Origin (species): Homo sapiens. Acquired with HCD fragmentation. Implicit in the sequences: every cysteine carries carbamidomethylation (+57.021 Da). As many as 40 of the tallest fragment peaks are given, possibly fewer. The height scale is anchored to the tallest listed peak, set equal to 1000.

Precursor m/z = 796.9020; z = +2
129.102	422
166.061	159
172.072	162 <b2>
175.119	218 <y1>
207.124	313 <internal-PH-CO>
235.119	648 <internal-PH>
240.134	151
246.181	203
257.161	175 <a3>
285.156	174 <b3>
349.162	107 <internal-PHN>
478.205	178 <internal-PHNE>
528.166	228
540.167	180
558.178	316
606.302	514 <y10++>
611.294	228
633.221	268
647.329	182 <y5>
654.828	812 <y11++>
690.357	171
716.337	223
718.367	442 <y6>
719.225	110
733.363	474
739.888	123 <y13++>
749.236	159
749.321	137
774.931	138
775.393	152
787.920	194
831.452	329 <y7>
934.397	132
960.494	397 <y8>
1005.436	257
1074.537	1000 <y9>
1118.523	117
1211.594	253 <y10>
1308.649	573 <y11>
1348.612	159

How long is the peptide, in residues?
14 residues in total.

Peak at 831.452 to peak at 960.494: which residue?
The difference is 129.042, which corresponds to glutamate (E), residue mass 129.043.

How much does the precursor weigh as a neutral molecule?
The m/z less the proton mass (1.00728), all multiplied by 2, is 1591.789 Da.

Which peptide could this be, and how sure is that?
* (+43.01)-AGLPHNEIAAQICR (confidence 99%)

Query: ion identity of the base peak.
The m/z 1074.537 peak is y9, meaning the last 9 residues (NEIAAQICR), charge 1+.